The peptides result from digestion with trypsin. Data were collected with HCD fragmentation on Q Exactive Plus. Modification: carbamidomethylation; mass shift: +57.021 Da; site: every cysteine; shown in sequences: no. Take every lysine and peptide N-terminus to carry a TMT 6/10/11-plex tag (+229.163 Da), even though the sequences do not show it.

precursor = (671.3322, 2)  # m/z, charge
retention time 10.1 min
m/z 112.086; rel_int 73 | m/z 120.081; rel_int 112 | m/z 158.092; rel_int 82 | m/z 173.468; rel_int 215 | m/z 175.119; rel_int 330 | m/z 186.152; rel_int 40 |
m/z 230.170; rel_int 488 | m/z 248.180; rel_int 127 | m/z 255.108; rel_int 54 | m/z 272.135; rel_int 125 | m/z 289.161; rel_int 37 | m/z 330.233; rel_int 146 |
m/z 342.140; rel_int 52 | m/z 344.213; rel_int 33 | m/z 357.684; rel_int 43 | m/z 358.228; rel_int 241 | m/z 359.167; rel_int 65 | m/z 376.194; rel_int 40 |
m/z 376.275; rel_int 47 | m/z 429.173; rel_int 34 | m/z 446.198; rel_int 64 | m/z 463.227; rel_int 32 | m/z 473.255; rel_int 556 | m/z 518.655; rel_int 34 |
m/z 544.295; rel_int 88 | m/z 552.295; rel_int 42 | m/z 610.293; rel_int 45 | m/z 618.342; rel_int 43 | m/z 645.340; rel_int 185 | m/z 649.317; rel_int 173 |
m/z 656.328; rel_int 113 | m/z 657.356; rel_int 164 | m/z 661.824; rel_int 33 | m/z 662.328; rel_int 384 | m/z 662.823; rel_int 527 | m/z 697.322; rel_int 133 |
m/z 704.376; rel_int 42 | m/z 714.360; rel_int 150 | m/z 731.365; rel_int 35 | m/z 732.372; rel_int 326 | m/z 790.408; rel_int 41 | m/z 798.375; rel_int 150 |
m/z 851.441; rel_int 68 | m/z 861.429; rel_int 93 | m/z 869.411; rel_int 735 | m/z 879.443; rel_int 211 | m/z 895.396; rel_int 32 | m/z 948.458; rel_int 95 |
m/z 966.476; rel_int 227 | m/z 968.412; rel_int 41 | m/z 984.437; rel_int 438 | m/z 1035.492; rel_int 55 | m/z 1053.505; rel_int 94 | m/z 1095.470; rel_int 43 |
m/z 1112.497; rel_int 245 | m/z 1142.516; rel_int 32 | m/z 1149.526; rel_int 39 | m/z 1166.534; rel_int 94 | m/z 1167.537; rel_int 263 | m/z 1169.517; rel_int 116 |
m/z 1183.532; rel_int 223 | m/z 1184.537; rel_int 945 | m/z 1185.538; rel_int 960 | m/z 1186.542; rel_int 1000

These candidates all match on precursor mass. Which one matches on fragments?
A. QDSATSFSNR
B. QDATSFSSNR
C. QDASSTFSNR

B. Counting the matched b and y ions gives 12 for A, 18 for B and 12 for C.

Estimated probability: 99%
Fragment ions: 869.411 = y8; 473.255 = b2; 662.823 = precursor-17^2+; 230.170 = tag ion; 984.437 = y9; 662.328 = precursor-18^2+; 175.119 = y1; 732.372 = b5; 1167.537 = b9; 358.228 = b1; 966.476 = b7; 879.443 = b6; 645.340 = b4; 714.360 = b5-18; 798.375 = y7; 330.233 = a1; 697.322 = y6; 272.135 = y2-17; 120.081 = F immonium; 948.458 = b7-18; 1053.505 = b8; 861.429 = b6-18; 544.295 = b3; 158.092 = y1-17; 112.086 = R-17 immonium; 851.441 = a6; 359.167 = y3-17; 446.198 = y4-17; 1035.492 = b8-18; 610.293 = y5; 704.376 = a5; 376.194 = y3; 1149.526 = b9-18; 289.161 = y2; 463.227 = y4